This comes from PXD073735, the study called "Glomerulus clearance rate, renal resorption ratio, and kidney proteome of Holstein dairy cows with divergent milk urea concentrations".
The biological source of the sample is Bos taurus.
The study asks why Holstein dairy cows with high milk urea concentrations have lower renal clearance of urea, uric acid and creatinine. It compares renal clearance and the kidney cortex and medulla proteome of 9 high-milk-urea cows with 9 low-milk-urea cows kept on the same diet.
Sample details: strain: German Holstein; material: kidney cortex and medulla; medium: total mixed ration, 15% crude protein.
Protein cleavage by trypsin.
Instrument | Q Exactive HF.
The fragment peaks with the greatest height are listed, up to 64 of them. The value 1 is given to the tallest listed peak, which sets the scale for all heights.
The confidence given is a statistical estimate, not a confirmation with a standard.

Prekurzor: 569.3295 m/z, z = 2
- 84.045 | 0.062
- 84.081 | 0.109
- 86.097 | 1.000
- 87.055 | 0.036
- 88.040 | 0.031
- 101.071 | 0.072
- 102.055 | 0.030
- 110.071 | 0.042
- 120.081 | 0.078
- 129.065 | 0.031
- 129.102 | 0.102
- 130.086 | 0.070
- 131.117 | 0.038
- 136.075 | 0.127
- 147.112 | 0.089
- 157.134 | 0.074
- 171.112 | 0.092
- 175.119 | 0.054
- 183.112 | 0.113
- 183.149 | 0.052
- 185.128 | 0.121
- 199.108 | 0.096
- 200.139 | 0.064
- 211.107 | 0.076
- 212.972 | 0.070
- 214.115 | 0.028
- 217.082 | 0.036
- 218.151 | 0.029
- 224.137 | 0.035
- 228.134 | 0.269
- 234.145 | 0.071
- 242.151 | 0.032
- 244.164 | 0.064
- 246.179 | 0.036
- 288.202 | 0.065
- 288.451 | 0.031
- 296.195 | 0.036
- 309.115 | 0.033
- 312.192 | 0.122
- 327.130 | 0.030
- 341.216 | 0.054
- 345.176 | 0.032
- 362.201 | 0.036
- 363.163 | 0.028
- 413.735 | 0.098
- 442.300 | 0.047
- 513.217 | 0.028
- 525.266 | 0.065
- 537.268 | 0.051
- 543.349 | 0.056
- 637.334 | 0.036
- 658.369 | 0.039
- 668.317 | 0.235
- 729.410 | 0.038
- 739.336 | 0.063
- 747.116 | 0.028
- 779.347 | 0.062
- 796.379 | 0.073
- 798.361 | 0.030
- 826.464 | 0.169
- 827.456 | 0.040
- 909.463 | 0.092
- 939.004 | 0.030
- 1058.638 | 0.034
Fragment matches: 147.11 (y1 +K); 246.18 (y2 +V); 442.30 (y4 +PV); 543.35 (y5 +T); 658.37 (y6 +D); 729.41 (y7 +A); 826.46 (y8 +P); 413.74 (y8 2+); 199.11 (b2 +TP); 312.19 (b3 +L); 129.10 (y1-H2O); 130.09 (y1-NH3); 171.11 (a2); 296.20 (int(PVV)); 84.08 (imm K-NH3); 86.10 (imm L/I); 88.04 (imm D)
Leading candidate: TPLPADTPVVK, probability 99%
Calculated monoisotopic mass: 1136.6441 Da; Error: +0.3 ppm; Matched intensity: 44%; Cleavages seen: 8 of 10; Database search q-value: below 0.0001; From protein: Beta-ureidopropionase 1 (UPB1, A0A3Q1MFR9); Species: Bos taurus; Residues the ladder does not order: T1-P2, P8-V9